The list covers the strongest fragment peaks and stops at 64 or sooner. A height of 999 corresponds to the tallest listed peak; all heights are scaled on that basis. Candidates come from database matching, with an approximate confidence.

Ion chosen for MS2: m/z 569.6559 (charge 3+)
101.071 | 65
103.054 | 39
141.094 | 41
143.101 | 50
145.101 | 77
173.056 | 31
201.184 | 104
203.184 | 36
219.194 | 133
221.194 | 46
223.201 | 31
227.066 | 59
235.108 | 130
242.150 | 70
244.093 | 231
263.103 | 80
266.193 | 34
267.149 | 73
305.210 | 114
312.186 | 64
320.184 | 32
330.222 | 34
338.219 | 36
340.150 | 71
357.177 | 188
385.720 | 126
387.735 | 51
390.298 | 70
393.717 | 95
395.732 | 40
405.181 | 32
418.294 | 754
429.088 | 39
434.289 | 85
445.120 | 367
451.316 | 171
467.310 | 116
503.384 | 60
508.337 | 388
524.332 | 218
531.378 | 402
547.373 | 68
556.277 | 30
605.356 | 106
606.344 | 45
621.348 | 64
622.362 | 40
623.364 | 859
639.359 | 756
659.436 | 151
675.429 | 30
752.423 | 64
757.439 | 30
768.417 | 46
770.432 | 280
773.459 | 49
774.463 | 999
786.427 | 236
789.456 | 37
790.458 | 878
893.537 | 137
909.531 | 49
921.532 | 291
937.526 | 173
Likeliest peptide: [iTRAQ8plex]-LLQDM[Oxidation]DINRLR
Chance of being right: 98%
Calculated monoisotopic mass: 1705.9452 Da | Precursor mass error: +0.4 ppm | Matched intensity: 27% | Bonds covered: 4 of 10 | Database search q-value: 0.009 | Order not shown by the fragments: M5-R11
Peak annotations: {"immonium Q": 101.07, "tag ion": 305.21, "int(LQD)": 357.18, "a1": 390.30, "b1": 418.29, "a2": 503.38, "b2": 531.38, "b3": 659.44, "b4-NH3": 757.44, "b4": 774.46}

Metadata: The sample was taken from Rattus rattus. Sample details: material: INS-1E insulinoma cells; strain: INS-1E. Enzyme used for proteolysis: trypsin. Run on LTQ Orbitrap Velos, fragmented with HCD.